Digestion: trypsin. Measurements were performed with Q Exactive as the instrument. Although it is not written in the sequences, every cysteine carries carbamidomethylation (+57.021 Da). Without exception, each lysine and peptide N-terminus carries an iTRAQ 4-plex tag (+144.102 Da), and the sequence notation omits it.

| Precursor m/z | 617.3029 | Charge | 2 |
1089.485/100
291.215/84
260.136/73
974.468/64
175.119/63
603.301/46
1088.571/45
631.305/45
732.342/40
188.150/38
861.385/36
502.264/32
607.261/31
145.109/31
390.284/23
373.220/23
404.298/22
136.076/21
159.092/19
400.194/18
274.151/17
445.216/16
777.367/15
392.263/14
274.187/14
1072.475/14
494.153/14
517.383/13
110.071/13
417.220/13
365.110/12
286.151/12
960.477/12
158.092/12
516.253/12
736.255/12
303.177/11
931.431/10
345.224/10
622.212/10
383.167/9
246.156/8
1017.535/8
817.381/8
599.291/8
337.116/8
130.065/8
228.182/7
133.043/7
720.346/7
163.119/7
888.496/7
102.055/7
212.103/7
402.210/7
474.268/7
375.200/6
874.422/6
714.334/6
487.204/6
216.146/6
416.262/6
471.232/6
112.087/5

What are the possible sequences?
DLEEWNQR
ID confidence: high

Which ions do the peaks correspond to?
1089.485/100 none
291.215/84 none
260.136/73 b_1
974.468/64 y_7
175.119/63 y_1
603.301/46 y_4
1088.571/45 none
631.305/45 b_4
732.342/40 y_5
188.150/38 none
861.385/36 y_6
502.264/32 b_3
607.261/31 none
145.109/31 intact tag
390.284/23 none
373.220/23 b_2
404.298/22 none
136.076/21 none
159.092/19 imm W
400.194/18 y_3-NH3
274.151/17 none
445.216/16 none
777.367/15 none
392.263/14 none
274.187/14 none
1072.475/14 none
494.153/14 none
517.383/13 none
110.071/13 none
417.220/13 y_3
365.110/12 none
286.151/12 y_2-NH3
960.477/12 none
158.092/12 y_1-NH3
516.253/12 none
736.255/12 none
303.177/11 y_2
931.431/10 b_6
345.224/10 a_2
622.212/10 none
383.167/9 none
246.156/8 none
1017.535/8 none
817.381/8 b_5
599.291/8 none
337.116/8 none
130.065/8 none
228.182/7 none
133.043/7 none
720.346/7 none
163.119/7 none
888.496/7 none
102.055/7 imm E
212.103/7 none
402.210/7 none
474.268/7 a_3
375.200/6 none
874.422/6 none
714.334/6 y_5-H2O
487.204/6 none
216.146/6 none
416.262/6 none
471.232/6 none
112.087/5 imm R-NH3

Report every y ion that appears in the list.
y1, y2, y3, y4, y5, y6 and y7.

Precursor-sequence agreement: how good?
The m/z should be 617.3027 in theory, so the error is +0.4 ppm.

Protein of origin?
Clathrin light chain B (Cltb, Q6IRU5), residues 135 to 142.

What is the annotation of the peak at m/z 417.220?
The m/z 417.220 peak is y_3, meaning the last 3 residues (NQR), charge 1+.